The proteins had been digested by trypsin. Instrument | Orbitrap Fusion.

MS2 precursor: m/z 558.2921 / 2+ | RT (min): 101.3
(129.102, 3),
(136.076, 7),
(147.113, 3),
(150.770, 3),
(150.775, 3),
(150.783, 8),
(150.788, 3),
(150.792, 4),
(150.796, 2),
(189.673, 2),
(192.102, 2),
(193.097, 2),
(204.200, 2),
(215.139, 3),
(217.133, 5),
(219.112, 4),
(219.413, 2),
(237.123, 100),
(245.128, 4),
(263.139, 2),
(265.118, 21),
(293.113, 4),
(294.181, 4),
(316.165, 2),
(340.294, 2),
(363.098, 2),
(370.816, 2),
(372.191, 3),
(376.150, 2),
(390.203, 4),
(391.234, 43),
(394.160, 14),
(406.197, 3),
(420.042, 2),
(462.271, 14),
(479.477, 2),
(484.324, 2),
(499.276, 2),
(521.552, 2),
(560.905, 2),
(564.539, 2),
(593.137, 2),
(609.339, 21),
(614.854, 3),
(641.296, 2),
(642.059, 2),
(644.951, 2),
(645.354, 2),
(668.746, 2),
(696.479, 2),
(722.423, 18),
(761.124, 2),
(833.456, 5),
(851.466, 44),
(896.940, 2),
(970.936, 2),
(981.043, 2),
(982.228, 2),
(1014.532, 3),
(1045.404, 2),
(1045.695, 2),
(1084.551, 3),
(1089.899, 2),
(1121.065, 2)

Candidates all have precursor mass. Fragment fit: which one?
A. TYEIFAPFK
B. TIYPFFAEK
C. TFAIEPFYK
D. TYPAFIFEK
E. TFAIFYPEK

A.

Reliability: secure, 99%
Interpreted peaks: 147.113 = y1+, 294.181 = y2+, 391.234 = y3+, 462.271 = y4+, 609.339 = y5+, 722.423 = y6+, 851.466 = y7+, 1014.532 = y8+, 265.118 = b2+, 394.160 = b3+, 129.102 = y1-H2O+, 833.456 = y7-H2O+, 376.150 = b3-H2O+, 237.123 = a2+, 217.133 = int. PF-CO, 219.112 = int. FA, 245.128 = int. PF, 293.113 = int. YE, 316.165 = int. FAP, 372.191 = int. EIF-H2O, 390.203 = int. EIF, 406.197 = int. YEI, 136.076 = imm(Y)